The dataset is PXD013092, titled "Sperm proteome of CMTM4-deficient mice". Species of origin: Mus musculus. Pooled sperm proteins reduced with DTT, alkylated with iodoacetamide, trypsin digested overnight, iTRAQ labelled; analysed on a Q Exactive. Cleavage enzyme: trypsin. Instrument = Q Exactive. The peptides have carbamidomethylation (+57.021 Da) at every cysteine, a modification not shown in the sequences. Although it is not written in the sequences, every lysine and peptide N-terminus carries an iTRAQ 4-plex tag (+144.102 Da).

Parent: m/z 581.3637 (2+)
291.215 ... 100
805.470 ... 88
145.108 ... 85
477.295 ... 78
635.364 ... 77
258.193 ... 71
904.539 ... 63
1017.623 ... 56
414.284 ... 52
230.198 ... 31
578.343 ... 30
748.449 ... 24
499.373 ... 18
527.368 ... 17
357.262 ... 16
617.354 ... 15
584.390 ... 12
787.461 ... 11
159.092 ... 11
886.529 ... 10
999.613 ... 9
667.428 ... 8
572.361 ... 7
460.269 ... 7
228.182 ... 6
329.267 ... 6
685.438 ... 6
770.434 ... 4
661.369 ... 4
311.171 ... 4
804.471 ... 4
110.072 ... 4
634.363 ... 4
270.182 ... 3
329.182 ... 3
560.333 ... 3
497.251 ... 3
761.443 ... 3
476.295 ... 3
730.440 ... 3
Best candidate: LVGLGTWK, weak; IVGLGTWK, weak
Leucine and isoleucine cannot be told apart here.
Ion assignments, assuming the first: 291.215 is y1+ +K; 477.295 is y2+ +W; 578.343 is y3+ +T; 635.364 is y4+ +G; 748.449 is y5+ +L; 805.470 is y6+ +G; 904.539 is y7+ +V; 258.193 is b1+ +L; 357.262 is b2+ +V; 414.284 is b3+ +G; 527.368 is b4+ +L; 584.390 is b5+ +G; 685.438 is b6+ +T; 460.269 is y2-NH3+; 560.333 is y3-H2O+; 617.354 is y4-H2O+; 730.440 is y5-H2O+; 787.461 is y6-H2O+; 886.529 is y7-H2O+; 667.428 is b6-H2O+; 230.198 is a1+; 329.267 is a2+; 499.373 is a4+; 572.361 is parent-H2O++; 270.182 is int(VGL); 329.182 is int(GLGT); 159.092 is imm(W); 145.108 is intact tag